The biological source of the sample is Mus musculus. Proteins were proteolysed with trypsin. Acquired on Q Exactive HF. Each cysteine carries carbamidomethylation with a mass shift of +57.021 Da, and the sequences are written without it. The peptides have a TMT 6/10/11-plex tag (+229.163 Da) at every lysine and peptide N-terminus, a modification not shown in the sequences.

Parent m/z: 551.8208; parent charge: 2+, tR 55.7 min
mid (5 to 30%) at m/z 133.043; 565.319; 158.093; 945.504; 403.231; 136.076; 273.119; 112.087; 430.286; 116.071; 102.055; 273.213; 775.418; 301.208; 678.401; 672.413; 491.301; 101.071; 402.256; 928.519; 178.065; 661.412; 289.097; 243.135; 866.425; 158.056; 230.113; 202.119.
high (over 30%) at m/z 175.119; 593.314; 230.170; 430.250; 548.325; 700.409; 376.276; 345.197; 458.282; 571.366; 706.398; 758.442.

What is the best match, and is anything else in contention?
DLLEIDR 0.98

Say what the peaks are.
175.119 -> y1, 230.170 -> whole tag, 700.409 -> b4, 345.197 -> b1, 458.282 -> b2, 571.366 -> b3, 758.442 -> y6, 158.093 -> y1-NH3, 403.231 -> y3, 273.119 -> y2-NH3, 112.087 -> Imm-R-NH3, 430.286 -> a2, 102.055 -> Imm-E, 672.413 -> a4, 928.519 -> b6
Probably mixed in: AEYLCQIGDK [z=3] - 376.276 -> y1, 430.250 -> b2, 491.301 -> y2, 548.325 -> y3, 593.314 -> b3, 661.412 -> y4, 706.398 -> b4, 866.425 -> b5